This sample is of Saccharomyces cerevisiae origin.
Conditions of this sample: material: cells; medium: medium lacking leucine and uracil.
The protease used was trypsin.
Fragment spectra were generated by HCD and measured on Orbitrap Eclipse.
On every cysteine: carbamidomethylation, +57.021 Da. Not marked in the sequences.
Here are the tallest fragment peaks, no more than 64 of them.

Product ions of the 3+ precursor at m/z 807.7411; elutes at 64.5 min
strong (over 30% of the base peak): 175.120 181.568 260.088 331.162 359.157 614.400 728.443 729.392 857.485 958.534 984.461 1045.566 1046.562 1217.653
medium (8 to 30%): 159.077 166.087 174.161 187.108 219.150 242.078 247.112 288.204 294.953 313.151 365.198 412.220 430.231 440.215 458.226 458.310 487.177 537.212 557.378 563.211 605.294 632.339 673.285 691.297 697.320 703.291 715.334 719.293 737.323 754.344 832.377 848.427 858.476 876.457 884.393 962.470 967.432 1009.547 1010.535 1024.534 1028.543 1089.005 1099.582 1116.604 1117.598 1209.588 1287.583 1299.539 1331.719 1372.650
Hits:
- GSDVVFGDQDALTASTENGVK(+42.01)LR (prob. 99%)
Molecular formula: C102H165N29O39 | Explained intensity: 48% | Backbone bonds with an ion: 15 of 22 | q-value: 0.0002 | Taxon: Saccharomyces cerevisiae
Annotation: 331.162 -> a4, 359.157 -> b4, 1046.562 -> y9 isotope, 1045.566 -> y9, 175.120 -> y1, 728.443 -> y6, 260.088 -> b3, 1217.653 -> y11, 614.400 -> y5, 857.485 -> y7, 958.534 -> y8, 242.078 -> b3-H2O, 1117.598 -> y10 isotope, 1116.604 -> y10, 458.310 -> y3, 288.204 -> y2, 430.231 -> a5, 458.226 -> b5, 1287.583 -> b13-H2O, 557.378 -> y4, 1099.582 -> y10-NH3, 1028.543 -> y9-NH3, 605.294 -> b6, 440.215 -> b5-H2O